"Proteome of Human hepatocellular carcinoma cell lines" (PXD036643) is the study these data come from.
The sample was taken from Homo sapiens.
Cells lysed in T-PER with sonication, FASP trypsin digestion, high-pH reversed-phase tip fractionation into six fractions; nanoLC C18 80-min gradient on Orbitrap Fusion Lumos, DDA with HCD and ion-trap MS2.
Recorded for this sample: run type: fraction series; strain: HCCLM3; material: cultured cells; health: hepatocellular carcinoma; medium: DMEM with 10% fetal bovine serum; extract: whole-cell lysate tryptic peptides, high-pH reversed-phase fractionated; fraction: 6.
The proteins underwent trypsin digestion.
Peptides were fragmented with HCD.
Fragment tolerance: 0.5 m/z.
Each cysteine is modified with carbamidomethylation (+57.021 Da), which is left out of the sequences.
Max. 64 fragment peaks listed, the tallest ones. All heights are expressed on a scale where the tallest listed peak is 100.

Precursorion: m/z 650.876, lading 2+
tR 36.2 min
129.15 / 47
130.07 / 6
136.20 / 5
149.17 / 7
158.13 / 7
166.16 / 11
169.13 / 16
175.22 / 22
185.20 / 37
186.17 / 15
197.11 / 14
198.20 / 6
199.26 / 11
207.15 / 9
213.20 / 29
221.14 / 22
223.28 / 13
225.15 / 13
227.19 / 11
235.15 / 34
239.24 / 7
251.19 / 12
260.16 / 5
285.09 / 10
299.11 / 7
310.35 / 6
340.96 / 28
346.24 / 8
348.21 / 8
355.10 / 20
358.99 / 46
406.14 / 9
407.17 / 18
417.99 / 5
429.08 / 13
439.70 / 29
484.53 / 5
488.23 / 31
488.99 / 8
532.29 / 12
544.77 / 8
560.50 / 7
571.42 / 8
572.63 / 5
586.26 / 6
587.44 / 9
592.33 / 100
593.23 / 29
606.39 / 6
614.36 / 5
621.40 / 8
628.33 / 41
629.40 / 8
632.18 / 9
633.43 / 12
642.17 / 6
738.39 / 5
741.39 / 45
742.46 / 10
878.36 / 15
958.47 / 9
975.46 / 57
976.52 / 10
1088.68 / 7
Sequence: VILPHIGSATHR
Reliability: firm, 99%
Elemental formula: C58H97N19O15 | Calculated monoisotopic mass: 1299.7412 Da | Intensity explained: 47% | Protein: Glyoxylate reductase/hydroxypyruvate reductase (GRHPR, Q9UBQ7) | Position in protein: 289-300 | Precursor neutral mass: 1299.737 Da
Fragment ions: {"y1-NH3": 158.13, "y1": 175.22, "a2": 185.20, "b2": 213.20, "y8 2+": 439.70, "y9 2+": 488.23, "a5": 532.29, "y10 2+": 544.77, "b5": 560.50, "y5": 571.42, "y11-H2O 2+": 592.33, "y6": 628.33, "y6 iso1": 629.40, "y7": 741.39, "y7 iso1": 742.46, "y8": 878.36, "y9-NH3": 958.47, "y9": 975.46, "y9 iso1": 976.52, "y10": 1088.68}